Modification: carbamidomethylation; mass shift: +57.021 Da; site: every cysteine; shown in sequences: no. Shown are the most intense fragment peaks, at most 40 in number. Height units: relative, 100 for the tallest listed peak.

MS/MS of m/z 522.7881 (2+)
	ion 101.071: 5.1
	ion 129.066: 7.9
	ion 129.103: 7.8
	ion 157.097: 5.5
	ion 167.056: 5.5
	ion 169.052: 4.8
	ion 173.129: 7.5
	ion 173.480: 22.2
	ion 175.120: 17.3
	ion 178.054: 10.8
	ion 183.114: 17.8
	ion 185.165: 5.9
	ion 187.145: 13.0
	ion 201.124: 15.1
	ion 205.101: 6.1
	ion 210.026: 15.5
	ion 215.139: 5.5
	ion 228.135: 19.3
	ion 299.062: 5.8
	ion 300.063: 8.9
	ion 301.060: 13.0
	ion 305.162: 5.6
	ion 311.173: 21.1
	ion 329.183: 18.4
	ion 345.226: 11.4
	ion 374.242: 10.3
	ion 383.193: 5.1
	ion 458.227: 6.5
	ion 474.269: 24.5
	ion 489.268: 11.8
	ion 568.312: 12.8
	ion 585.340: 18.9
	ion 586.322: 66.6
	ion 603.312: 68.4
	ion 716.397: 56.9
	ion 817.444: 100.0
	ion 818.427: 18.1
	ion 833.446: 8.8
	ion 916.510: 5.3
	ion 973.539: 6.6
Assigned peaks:
- 175.120: y1
- 345.226: y3
- 474.269: y4
- 603.312: y5
- 716.397: y6
- 817.444: y7
- 916.510: y8
- 973.539: y9
- 129.066: b2
- 228.135: b3
- 329.183: b4
- 311.173: b4-H2O
- 101.071: a2
- 129.103: int. GV-CO
- 157.097: int. GV
- 173.129: int. VT-CO
- 183.114: int. VT-H2O
- 187.145: int. TL-CO
- 201.124: int. VT
- 215.139: int. TL
What it could be:
  AGVTLEEAVR (very strong, 99%)
Modifications: none; Formula: C44H77N13O16; Matched intensity: 62%; Bond coverage: 8 of 9; Protein: Rhodanese-like domain protein (DVU_1368, Q72CB5); Residues: 341-350; Taxon: Nitratidesulfovibrio vulgaris; Observed mass: 1043.562 Da

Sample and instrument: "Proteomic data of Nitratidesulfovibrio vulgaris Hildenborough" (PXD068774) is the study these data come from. The sample analysed here came from Nitratidesulfovibrio vulgaris str. Hildenborough. Sample conditions: strain: Hildenborough DSM 644; material: whole cell pellet; treatment: no sulfamethoxazole; dose: 0 µM; medium: hydrogen, acetate, sulfate; time: day 31, late stationary phase; extract: tryptic digest of crude extract. enzyme=trypsin. Recorded with HCD fragmentation (instrument: Orbitrap Fusion).